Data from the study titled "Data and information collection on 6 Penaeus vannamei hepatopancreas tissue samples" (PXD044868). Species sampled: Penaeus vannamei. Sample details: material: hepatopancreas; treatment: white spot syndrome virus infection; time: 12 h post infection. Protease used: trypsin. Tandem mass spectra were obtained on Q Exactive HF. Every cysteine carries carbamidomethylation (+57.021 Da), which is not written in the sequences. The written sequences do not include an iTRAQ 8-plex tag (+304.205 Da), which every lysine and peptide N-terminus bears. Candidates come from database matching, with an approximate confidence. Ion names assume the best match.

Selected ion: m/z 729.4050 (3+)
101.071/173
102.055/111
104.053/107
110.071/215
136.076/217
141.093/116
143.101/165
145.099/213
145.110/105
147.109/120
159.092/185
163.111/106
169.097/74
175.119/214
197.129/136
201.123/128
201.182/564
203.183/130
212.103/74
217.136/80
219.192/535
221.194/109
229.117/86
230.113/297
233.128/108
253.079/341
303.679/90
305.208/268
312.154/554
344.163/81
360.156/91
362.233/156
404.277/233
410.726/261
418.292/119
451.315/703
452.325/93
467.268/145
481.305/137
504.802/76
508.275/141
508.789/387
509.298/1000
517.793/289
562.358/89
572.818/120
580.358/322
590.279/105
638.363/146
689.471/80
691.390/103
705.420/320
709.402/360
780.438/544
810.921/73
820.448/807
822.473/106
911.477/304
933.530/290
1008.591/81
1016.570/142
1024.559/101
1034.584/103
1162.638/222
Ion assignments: [(451.315, "y1 +K"), (580.358, "y2 +E"), (709.402, "y3 +E"), (780.438, "y4 +A"), (911.477, "y5 +M"), (1024.559, "y6 +L"), (362.233, "b1 +G"), (509.298, "b2 +F"), (705.420, "b4 +PV"), (820.448, "b5 +D"), (933.530, "b6 +L"), (1034.584, "b7 +T"), (1162.638, "b8 +Q"), (691.390, "y3-18"), (1016.570, "b7-18"), (481.305, "a2"), (197.129, "PV internal"), (201.123, "DL-28 internal"), (212.103, "TQ-18 internal"), (229.117, "DL internal"), (230.113, "TQ internal"), (312.154, "PVD internal"), (101.071, "immonium Q"), (102.055, "immonium E"), (104.053, "immonium M"), (305.208, "tag ion")]
Top candidate: GFPVDLTQLMAEEK (very strong, 99%)
Mods: only the fixed ones
Calculated monoisotopic mass: 2185.1914 Da
Explained intensity: 54%
Cleavages seen: 12 of 13
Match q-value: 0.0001
Protein's organism: Penaeus vannamei
Measured neutral mass: 2185.193 Da
Cleavage: one end was not made by the enzyme